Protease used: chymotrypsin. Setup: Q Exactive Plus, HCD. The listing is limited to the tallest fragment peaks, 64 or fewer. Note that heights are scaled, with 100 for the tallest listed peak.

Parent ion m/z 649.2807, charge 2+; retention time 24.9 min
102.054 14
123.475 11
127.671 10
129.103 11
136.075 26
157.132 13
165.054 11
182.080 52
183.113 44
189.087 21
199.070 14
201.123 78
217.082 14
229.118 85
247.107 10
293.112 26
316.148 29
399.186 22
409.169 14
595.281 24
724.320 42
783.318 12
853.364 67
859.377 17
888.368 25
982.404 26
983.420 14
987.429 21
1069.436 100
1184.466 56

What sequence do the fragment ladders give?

The uncharged mass of the precursor at m/z 649.2807 (2+) is 1296.547 Da.

The y ions, taken from the C-terminus, build up from water plus a proton (19.018):
y1 182.080: +163.062 = Y
y(n) 595.281: +413.201 = a gap of unknown composition
y(n) 724.320: +129.039 = E
y(n) 853.364: +129.044 = E
y(n) 982.404: +129.040 = E
y(n) 1069.436: +87.032 = S
y(n) 1184.466: +115.030 = D
What is left from the last y ion to MH+: 113.09 = L/I

Take a proton (1.007) as the start and read the b series from the N-terminus:
b2 229.118: +228.111 = maybe D + L/I, or E + V, or M + P; order not shown
b3 316.148: +87.030 = S
b(n) 859.377: +543.229 = a gap of unknown composition
b(n) 987.429: +128.052 = Q
Taking water and the last b ion from MH+ leaves 292.11 = maybe E + Y; order not shown

Across the two ladders, b 859.377 to the complement of y 595.281: 156.10 = R
Across the two ladders, b 987.429 to the complement of y 182.080: 129.05 = E

The match is LDSEEERQEY (calculated mass 1296.547 Da). The steps do not tell L from I, so the letters chosen there are not shown by the ladders.

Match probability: 99%
Interpreted peaks: 182.080 -> y1 +Y | 595.281 -> y4 +RQE | 724.320 -> y5 +E | 853.364 -> y6 +E | 982.404 -> y7 +E | 1069.436 -> y8 +S | 1184.466 -> y9 +D | 229.118 -> b2 +LD | 316.148 -> b3 +S | 859.377 -> b7 | 987.429 -> b8 +Q | 293.112 -> y2-H2O | 201.123 -> a2 | 189.087 -> int. SE-CO | 199.070 -> int. SE-H2O | 217.082 -> int. SE | 102.054 -> E immonium | 136.075 -> Y immonium